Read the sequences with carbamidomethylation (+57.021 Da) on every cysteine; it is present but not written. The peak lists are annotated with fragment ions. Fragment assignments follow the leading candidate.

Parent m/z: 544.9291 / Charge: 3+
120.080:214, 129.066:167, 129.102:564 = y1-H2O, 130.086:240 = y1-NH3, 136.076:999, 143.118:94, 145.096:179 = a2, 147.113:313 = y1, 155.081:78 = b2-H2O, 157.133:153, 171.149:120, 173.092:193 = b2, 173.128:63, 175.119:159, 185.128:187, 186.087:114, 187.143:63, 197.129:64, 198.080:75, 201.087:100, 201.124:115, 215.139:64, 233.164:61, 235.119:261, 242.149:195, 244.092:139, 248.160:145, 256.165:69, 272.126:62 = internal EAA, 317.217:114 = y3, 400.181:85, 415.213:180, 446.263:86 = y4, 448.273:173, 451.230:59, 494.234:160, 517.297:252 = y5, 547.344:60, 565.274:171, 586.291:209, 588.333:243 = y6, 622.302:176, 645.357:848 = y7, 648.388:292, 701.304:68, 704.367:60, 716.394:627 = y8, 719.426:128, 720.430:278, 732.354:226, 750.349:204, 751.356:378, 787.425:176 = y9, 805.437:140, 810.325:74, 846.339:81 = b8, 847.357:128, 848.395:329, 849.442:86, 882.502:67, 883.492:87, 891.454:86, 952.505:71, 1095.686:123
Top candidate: ATTEAENEAAGAAEAVK, 99%
Bonds covered: 9 of 16 | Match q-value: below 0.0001 | Protein: Uncharacterized protein (SMACR_09465, A0A8S8ZBX6) | Protein's organism: Sordaria macrospora | Stretches of unproven order: A1-T2, T3-E8, A15-V16
Apparently also in the isolation window: HPTTGAGQYATVSLTK, 3+, precursor 544.62. Ions: 235.119 (b2), 248.160 (y2), 448.273 (y4), 494.234 (b5), 547.344 (y5), 565.274 (b6), 648.388 (y6), 719.426 (y7), 750.349 (b8)

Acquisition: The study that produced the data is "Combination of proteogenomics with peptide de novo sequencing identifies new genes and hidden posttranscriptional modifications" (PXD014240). In terms of species, the sample is from Sordaria macrospora. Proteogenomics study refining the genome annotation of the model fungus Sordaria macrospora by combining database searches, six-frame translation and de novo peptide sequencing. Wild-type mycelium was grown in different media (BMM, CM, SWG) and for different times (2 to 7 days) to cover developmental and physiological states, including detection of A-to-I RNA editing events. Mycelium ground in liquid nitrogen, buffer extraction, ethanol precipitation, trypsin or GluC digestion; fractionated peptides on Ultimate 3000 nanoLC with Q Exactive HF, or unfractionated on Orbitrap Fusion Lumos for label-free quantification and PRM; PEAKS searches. For digestion, trypsin was used.